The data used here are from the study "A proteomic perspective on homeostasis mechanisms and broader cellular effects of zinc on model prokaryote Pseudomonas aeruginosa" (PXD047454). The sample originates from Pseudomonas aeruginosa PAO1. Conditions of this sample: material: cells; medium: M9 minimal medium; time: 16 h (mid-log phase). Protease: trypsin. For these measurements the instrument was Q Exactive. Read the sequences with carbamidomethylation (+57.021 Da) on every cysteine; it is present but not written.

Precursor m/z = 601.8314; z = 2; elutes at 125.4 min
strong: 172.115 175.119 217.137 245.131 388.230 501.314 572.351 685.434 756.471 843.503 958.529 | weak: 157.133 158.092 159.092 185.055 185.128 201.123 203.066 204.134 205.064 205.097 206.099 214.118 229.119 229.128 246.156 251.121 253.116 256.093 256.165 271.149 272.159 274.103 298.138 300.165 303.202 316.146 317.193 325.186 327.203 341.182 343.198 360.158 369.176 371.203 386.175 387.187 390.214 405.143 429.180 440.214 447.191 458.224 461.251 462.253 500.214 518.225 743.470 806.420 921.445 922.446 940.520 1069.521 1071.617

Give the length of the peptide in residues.
It contains 12 residues.

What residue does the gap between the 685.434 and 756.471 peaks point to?
The spacing comes out at 71.037. That corresponds to alanine (A), residue mass 71.037.

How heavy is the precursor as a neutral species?
The m/z less the proton mass (1.00728), all multiplied by 2, is 1201.648 Da.

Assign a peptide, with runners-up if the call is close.
MLDSALALAAAR (prob. 0.99)

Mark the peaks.
* 175.119 = y1 +R
* 246.156 = y2 +A
* 317.193 = y3 +A
* 388.230 = y4 +A
* 501.314 = y5 +L
* 572.351 = y6 +A
* 685.434 = y7 +L
* 756.471 = y8 +A
* 843.503 = y9 +S
* 958.529 = y10 +D
* 1071.617 = y11 +L
* 245.131 = b2 +ML
* 360.158 = b3 +D
* 447.191 = b4 +S
* 518.225 = b5 +A
* 158.092 = y1-NH3
* 229.128 = y2-NH3
* 300.165 = y3-NH3
* 371.203 = y4-NH3
* 940.520 = y10-H2O
* 429.180 = b4-H2O
* 500.214 = b5-H2O
* 217.137 = a2
* 157.133 = int. AL-CO
* 185.055 = int. DS-H2O
* 185.128 = int. AL
* 201.123 = int. LD-CO
* 203.066 = int. DS
* 214.118 = int. AAA
* 229.119 = int. LD
* 256.093 = int. DSA-H2O
* 256.165 = int. ALA
* 272.159 = int. SAL
* 274.103 = int. DSA
* 327.203 = int. ALAA
* 343.198 = int. SALA
* 387.187 = int. LDSA

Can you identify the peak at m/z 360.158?
The peak at m/z 360.158 is assigned to b3, which represents the first 3 residues (MLD), charge 1+.